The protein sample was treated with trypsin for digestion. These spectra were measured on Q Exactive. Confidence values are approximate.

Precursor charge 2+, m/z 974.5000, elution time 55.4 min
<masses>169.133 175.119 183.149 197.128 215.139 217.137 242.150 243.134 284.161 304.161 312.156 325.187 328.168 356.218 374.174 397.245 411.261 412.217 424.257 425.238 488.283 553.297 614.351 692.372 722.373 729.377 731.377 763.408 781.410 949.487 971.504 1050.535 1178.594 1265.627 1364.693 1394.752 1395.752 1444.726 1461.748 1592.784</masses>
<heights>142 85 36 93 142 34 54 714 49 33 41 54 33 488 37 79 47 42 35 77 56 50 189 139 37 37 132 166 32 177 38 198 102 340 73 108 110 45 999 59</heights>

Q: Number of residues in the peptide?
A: Number of residues: 17.

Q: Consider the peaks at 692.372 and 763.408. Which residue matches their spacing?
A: Delta = 71.036; match: alanine (A) (residue mass 71.037).

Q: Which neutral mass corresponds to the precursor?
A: The m/z less the proton mass (1.00728), all multiplied by 2, is 1946.985 Da.

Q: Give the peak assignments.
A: 169.13 is internal PV-CO, 175.12 is y1, 197.13 is internal PV, 215.14 is a2, 243.13 is b2, 284.16 is internal PVS, 304.16 is y2, 328.17 is internal MPV, 356.22 is b3, 374.17 is internal ELM, 412.22 is internal PVSQ, 488.28 is y4, 692.37 is y6, 722.37 is y13-H2O²⁺, 731.38 is y13²⁺, 763.41 is y7, 949.49 is y8, 1050.54 is y9, 1178.59 is y10, 1265.63 is y11, 1364.69 is y12, 1444.73 is y13-NH3, 1461.75 is y13, 1592.78 is y14

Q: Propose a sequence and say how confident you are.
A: LELMPVSQTWAGFAIER
Estimated confidence: high, 99%

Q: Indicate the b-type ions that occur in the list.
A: b2 and b3.

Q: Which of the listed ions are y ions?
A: y1, y2, y4, y6, y7, y8, y9, y10, y11, y12, y13 and y14.

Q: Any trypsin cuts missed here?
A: No missed cleavages.

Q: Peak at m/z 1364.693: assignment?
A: The peak at m/z 1364.693 comes from y12, that is, the last 12 residues (VSQTWAGFAIER), charge 1+.